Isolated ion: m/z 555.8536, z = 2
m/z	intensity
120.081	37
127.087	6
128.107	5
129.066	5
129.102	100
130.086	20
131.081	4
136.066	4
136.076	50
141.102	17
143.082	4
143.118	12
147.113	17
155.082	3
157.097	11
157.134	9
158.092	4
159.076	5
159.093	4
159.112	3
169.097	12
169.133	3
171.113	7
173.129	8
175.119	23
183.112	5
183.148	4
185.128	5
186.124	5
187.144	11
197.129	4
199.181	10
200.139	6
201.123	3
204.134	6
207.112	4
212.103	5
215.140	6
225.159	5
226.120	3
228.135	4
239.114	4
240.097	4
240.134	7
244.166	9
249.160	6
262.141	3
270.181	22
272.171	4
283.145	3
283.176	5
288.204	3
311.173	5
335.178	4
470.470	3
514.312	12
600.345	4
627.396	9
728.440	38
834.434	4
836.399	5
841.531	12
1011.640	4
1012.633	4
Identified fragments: 147.113: y1; 244.166: y2; 514.312: y4; 627.396: y5; 728.440: y6; 841.531: y7; 1011.640: y9; 157.097: b2; 270.181: b3; 130.086: y1-NH3; 129.102: a2
Top candidate: VGLITLNRPK
ID confidence: high, 99%
Chemical formula: C50H91N15O13 | Calculated mass: 1109.6921 Da | Error: +0.5 ppm | Bond coverage: 8 of 9 | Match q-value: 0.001 | Order taken from the database: N7-R8

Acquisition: The sample: organism: polyphosphate accumulating organism enrichment (Ca. Accumulibacter, Dechloromonas); material: extracellular polymeric substances of enrichment biomass; treatment: 13C-acetate labelling; medium: mineral medium with acetate and yeast extract; setting: anaerobic-aerobic sequencing batch reactor, end of aerobic phase; extract: alkaline EPS extraction (0.1 M NaOH, 80 °C). The digestion used trypsin. Recorded with HCD fragmentation (instrument: Q Exactive).